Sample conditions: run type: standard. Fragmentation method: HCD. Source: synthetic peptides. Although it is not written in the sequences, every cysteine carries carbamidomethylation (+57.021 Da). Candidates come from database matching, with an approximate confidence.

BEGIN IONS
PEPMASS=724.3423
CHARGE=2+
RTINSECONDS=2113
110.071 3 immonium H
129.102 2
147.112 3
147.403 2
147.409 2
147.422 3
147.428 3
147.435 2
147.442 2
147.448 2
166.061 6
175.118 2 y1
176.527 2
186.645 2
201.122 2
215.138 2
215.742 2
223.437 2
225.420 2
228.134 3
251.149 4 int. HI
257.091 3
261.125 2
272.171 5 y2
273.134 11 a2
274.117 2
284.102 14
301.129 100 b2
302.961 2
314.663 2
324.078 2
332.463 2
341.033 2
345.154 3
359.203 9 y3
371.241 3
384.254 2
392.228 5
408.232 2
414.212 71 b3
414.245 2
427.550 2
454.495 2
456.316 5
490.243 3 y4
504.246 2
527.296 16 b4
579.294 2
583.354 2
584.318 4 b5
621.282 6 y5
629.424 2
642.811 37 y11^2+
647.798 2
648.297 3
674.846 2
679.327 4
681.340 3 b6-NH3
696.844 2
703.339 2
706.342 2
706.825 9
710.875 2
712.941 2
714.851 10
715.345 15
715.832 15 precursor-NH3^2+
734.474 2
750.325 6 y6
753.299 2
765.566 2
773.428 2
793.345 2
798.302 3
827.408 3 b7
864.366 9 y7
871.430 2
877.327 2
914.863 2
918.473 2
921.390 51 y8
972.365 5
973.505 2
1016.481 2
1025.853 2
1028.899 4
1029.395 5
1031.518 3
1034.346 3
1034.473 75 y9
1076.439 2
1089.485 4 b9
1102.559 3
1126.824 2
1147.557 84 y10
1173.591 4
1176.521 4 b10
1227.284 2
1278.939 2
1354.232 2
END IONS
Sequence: YHILGNEMMSPR (confidence 99%)
PTMs: none; Chemical formula: C62H98N18O18S2; Calculated monoisotopic mass: 1446.6748 Da; Error: -3.3 ppm; Explained intensity: 70%; Residues the ladder does not order: none